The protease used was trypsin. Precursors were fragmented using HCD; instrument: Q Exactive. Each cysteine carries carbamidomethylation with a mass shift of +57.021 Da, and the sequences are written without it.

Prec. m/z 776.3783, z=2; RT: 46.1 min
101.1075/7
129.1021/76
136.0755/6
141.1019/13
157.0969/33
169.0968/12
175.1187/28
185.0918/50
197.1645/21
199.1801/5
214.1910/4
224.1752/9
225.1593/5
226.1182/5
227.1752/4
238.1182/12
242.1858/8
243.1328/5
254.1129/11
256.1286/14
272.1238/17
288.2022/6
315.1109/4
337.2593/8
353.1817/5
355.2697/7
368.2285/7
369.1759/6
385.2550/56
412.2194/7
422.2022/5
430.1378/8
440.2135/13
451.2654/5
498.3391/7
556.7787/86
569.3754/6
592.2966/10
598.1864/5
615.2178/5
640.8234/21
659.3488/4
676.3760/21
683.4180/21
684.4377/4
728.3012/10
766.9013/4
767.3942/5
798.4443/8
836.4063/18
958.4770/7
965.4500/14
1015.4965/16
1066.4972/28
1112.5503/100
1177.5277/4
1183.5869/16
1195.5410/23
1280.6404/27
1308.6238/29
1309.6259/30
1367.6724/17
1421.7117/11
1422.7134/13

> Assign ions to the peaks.
175.1187 -> y1 +R, 288.2022 -> y2 +L, 385.2550 -> y3 +P, 498.3391 -> y4 +I, 569.3754 -> y5 +A, 683.4180 -> y6 +N, 798.4443 -> y7 +D, 958.4770 -> y8 +C, 1015.4965 -> y9 +G, 1112.5503 -> y10 +P, 556.7787 -> y10^2+, 1183.5869 -> y11 +A, 592.2966 -> y11^2+, 1280.6404 -> y12 +P, 640.8234 -> y12^2+, 1367.6724 -> y13 +S, 185.0918 -> b2 +SP, 272.1238 -> b3 +S, 369.1759 -> b4 +P, 440.2135 -> b5 +A, 368.2285 -> y3-17, 254.1129 -> b3-18, 422.2022 -> b5-18, 157.0969 -> a2, 412.2194 -> a5, 141.1019 -> internal PA-28, 169.0968 -> internal PA, 226.1182 -> internal APG, 238.1182 -> internal SPA-18, 256.1286 -> internal SPA, 315.1109 -> internal PGC, 353.1817 -> internal PSPA, 430.1378 -> internal PGCD, 615.2178 -> internal PGCDNA

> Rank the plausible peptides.
* SPSPAPGCDNAIPLR (99%)